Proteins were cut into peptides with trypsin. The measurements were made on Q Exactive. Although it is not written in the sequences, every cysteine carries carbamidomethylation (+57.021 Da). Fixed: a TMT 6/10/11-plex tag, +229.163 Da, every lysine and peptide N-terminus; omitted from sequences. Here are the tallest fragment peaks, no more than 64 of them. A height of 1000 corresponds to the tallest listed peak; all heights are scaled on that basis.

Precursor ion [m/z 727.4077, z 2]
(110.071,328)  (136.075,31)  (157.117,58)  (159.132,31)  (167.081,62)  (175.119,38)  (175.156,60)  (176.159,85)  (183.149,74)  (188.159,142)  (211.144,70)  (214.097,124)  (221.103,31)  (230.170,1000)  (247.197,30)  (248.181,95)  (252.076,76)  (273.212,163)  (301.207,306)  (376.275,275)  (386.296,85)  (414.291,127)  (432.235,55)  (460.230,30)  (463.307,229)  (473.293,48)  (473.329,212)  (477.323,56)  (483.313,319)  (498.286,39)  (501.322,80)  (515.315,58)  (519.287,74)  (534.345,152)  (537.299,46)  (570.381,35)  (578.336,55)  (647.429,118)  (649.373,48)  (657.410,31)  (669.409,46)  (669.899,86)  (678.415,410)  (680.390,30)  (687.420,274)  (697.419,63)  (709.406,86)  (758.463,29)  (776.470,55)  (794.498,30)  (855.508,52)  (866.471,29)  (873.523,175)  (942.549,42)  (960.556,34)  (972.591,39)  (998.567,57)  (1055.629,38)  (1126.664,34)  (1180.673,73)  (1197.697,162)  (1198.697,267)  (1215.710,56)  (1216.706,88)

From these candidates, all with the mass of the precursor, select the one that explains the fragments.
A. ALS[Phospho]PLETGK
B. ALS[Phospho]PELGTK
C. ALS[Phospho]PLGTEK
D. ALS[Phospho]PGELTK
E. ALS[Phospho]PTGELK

B fits best. For the b and y ions, the match counts are 6 for A, 8 for B, 5 for C, 6 for D and 5 for E.

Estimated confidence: 99%
Peak assignments: 230.17: tag ion, 678.42: parent-H3PO4 2+, 483.31: b(3)-H3PO4, 301.21: b(1), 376.28: y(1), 873.52: y(6), 273.21: a(1), 534.35: y(3), 414.29: b(2), 647.43: y(4), 709.41: b(5)-H3PO4, 386.30: a(2), 477.32: y(2), 776.47: y(5), 855.51: y(6)-H2O, 942.55: y(7)-H3PO4, 1055.63: y(8)-H3PO4, 758.46: y(5)-H2O